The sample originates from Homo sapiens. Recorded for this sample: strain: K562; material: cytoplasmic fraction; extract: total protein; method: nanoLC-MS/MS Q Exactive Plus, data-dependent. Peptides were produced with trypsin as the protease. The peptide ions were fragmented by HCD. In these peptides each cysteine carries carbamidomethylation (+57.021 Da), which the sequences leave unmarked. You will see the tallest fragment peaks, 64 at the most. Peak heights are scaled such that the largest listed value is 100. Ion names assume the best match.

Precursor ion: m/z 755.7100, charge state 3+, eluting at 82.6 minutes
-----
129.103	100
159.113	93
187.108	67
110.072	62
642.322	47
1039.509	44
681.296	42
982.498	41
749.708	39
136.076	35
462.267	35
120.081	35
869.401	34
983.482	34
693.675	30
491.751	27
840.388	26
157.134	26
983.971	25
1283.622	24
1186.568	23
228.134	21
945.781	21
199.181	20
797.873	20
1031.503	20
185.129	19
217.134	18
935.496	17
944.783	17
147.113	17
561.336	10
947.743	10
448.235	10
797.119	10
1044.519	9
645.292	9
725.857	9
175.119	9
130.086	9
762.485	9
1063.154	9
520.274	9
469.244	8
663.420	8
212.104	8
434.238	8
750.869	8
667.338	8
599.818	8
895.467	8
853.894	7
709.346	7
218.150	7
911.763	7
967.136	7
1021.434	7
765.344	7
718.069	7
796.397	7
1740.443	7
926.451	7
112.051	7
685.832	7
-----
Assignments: imm. H (110.072), imm. F (120.081), y1-H2O+ (129.103), y1-NH3+ (130.086), y1+ (147.113), a2+ (159.113), b2+ (187.108), y2+ (218.150), int. LN (228.134), b8++ (448.235), b9++ (491.751), y5+ (520.274), b12++ (642.322), y6+ (667.338), y13++ (685.832), y19+++ (693.675), prec-H2O+++ (749.708), y15++ (797.873), y16-NH3++ (853.894), y8+ (869.401), b8+ (895.467), y17++ (926.451), b9+ (982.498), y18++ (983.482), y19-NH3++ (1031.503), y10+ (1039.509), y11+ (1186.568), b12+ (1283.622)
Likeliest peptide: SVLNKESHSPFGLDSFNSTAK [almost certain, 99%]
Mass error: +0.4 ppm
Explained intensity: 63%
Bonds covered: 14 of 20
Protein match: Lysine-specific demethylase 3B (KDM3B, Q7LBC6)
Organism: Homo sapiens
Precursor neutral mass: 2264.108 Da